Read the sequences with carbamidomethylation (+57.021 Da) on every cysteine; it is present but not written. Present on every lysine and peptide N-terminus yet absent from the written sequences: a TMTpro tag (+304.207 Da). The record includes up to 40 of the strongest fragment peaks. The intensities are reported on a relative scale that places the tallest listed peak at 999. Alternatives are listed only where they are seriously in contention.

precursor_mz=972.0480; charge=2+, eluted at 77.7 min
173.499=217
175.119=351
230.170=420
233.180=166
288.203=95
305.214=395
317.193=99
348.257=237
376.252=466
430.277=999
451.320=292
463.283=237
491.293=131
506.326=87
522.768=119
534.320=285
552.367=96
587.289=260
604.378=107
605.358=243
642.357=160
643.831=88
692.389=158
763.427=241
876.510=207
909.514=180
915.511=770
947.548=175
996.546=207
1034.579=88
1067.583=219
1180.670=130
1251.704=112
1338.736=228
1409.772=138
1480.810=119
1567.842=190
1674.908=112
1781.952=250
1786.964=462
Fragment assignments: 175.119 = y1, 317.193 = y3, 430.277 = y4, 642.357 = y6, 909.514 = y9, 996.546 = y10, 1067.583 = y11, 1180.670 = y12, 1251.704 = y13, 1338.736 = y14, 1409.772 = y15, 1480.810 = y16, 1567.842 = y17, 376.252 = b1, 463.283 = b2, 534.320 = b3, 605.358 = b4, 692.389 = b5, 763.427 = b6, 876.510 = b7, 947.548 = b8, 1034.579 = b9, 348.257 = a1, 506.326 = a3, 305.214 = intact tag
Proposed sequence: ASAASALASGPLPDLAAR - very strong, 99%
Modifications: only the fixed ones
Formula: C78[13C]7H144N22[15N]2O27
Calculated monoisotopic mass: 1942.0808 Da
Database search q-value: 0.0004
Observed mass: 1942.081 Da

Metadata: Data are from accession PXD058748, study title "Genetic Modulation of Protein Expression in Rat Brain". In terms of species, the sample is from Rattus norvegicus. Sample conditions: material: whole brain. The peptides result from digestion with trypsin. Mass spectrometer Orbitrap Fusion, fragmentation HCD.